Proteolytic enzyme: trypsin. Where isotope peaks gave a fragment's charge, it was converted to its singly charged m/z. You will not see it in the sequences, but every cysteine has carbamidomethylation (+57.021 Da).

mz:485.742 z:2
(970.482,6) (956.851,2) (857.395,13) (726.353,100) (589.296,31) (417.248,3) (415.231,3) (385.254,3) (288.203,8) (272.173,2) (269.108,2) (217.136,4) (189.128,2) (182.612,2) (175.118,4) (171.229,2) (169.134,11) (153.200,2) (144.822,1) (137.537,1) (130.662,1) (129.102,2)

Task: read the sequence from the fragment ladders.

With m/z 485.742 and charge 2+, the precursor has a neutral mass of 969.469 Da.

y ladder from the C-terminus, baseline water + proton = 19.018:
y1 175.118: +156.100 = R
y2 288.203: +113.085 = L/I
y3 417.248: +129.045 = E
y5 589.296: +172.048 = a gap, perhaps D + G
y6 726.353: +137.057 = H
y7 857.395: +131.042 = M
Last y ion to MH+: 113.08 = L/I

Together the steps give LMH[gap 172.048]ELR, with each open stretch written as its mass. L is written for L/I.

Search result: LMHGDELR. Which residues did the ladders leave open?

GD weighs 172.048, for the gap of 172.048.
Peptide mass: 969.470 Da (calculated).

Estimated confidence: 99%
Peak annotations:
mz,ion
175.12,y1
217.14,a2
269.11,int. MH
288.20,y2
417.25,y3
589.30,y5
726.35,y6
857.40,y7
970.48,parent